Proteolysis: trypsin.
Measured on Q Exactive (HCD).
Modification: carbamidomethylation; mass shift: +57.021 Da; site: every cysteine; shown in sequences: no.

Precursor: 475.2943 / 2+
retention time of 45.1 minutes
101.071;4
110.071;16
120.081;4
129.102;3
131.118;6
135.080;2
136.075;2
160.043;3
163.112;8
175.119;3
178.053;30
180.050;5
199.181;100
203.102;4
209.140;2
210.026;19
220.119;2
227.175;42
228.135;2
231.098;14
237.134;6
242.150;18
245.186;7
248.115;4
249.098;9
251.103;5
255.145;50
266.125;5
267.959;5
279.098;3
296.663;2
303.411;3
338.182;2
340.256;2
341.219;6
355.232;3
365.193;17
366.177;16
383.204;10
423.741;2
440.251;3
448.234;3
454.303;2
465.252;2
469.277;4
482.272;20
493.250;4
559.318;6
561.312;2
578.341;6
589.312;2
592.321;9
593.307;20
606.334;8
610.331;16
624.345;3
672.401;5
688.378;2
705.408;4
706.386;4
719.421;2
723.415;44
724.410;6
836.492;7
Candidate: LLLQVQHV - 0.50 / LILQVQHV - 0.50
I/L variants: identical fragment masses.
Peak annotations (first sequence):
199.181 a2+
255.145 y2+
723.415 y6+
227.175 b2+
593.307 y5-NH3+
482.272 y4+
242.150 int. LQ
365.193 y3-H2O+
110.071 imm H
366.177 y3-NH3+
610.331 y5+
383.204 y3+
836.492 y7+
341.219 int. LQV
237.134 y2-H2O+
266.125 int. QH
101.071 imm Q
706.386 y6-NH3+
493.250 int. QVQH
469.277 int. LQVQ
355.232 int. LLQ
454.303 int. LLQV
228.135 int. QV
340.256 b3+